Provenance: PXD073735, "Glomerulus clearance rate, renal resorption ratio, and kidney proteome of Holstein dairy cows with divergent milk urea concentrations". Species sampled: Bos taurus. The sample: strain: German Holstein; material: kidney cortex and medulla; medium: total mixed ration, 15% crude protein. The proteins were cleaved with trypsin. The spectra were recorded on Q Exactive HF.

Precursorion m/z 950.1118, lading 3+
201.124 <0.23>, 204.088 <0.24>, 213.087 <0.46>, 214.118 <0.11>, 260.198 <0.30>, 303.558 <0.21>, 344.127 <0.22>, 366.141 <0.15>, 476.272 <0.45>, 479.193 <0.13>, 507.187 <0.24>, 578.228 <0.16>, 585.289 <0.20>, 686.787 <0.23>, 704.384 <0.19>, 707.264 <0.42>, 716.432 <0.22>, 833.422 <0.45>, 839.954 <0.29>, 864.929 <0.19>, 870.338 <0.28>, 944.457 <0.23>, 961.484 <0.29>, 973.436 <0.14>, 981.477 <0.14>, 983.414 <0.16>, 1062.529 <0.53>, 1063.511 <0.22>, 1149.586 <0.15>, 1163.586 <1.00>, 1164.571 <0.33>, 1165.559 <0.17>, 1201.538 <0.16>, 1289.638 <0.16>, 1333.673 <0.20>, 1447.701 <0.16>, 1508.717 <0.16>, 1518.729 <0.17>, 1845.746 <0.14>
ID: SIPDM[Oxidation]YAEYLMANGLTTQEEVSEIK
ID confidence: tentative, 45%
Other contenders: SIPDMYAEYLM[Oxidation]ANGLTTQEEVSEIK, tentative, 45%
Localization is not certain.
Protein match: 2-oxoadipate dehydrogenase complex component E1 (DHTKD1, A0A3Q1M6S6); Protein positions: 458-482
Fragment ions (top candidate): {"y10": 1163.586, "y9": 1062.529, "internal PD": 213.087, "y7": 833.422, "y4": 476.272, "y2": 260.198, "y8": 961.484, "b2": 201.124, "y19(2+)": 1063.511, "y12": 1333.673, "y6": 704.384}